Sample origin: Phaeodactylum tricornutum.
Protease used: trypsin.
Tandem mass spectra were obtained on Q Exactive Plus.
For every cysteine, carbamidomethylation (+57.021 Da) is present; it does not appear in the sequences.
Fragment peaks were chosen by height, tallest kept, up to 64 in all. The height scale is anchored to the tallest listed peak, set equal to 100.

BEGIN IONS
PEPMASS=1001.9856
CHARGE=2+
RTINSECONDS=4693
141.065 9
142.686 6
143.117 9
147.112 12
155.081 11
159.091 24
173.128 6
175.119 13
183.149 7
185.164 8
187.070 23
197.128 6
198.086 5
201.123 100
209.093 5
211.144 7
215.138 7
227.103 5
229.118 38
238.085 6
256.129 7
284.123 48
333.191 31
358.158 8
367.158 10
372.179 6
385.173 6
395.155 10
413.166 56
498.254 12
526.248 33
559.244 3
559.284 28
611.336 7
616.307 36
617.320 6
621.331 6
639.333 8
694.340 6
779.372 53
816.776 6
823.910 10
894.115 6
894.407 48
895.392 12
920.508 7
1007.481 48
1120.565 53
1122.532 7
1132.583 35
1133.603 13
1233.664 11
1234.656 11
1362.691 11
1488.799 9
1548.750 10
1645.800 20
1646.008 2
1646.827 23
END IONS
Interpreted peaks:
147.112  y1
333.191  y2
559.284  y4
616.307  y5
779.372  y6
894.407  y7
1007.481  y8
1120.565  y9
1233.664  y10
617.320  y10^2
1362.691  y11
1548.750  y13
1645.800  y14
229.118  b2
358.158  b3
201.123  a2
155.081  internal-PG
187.070  internal-GE
209.093  internal-EP-H2O
227.103  internal-EP
284.123  internal-EPG
413.166  internal-EPGE
526.248  internal-PGEEI
639.333  internal-PGEEIL
159.091  Imm-W
Match: DIEPGEEILLDYGPEWK [very strong]
Elemental formula: C92H135N19O31 | Error: -0.2 ppm | Intensity explained: 71% | Cleavages seen: 13 of 16 | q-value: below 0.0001 | Protein: SET domain-containing protein (PHATRDRAFT_42590, B7FNU8) | Position in protein: 449-465